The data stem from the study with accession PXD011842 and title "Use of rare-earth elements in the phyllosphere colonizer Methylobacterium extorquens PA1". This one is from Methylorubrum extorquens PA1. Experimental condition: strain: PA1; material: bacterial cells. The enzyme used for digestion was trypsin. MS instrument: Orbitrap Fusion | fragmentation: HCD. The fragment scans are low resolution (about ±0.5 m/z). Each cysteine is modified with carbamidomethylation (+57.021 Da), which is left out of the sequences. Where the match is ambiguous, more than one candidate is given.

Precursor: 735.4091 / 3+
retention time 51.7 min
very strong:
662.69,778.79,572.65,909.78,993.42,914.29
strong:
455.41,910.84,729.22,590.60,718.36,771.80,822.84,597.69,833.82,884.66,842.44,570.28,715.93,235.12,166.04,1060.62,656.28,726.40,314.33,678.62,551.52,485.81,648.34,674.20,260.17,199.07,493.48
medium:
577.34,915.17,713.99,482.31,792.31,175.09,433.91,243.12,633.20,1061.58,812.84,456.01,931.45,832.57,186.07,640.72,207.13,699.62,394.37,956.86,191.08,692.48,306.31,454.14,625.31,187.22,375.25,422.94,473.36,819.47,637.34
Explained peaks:
175.09  y1
699.62  y6
455.41  y8 2+
572.65  y10 2+
637.34  y11 2+
842.44  y15 2+
914.29  y17 2+
993.42  y19 2+
662.69  y19 3+
306.31  b3
648.34  b13 2+
633.20  b7-NH3
191.08  a2
909.78  b18 2+ or y8
Best candidate: AFSAGSQ[Deamidated]PKGEPHPLALKVLR
Confidence in the match: leaning
Observed mass: 2203.205 Da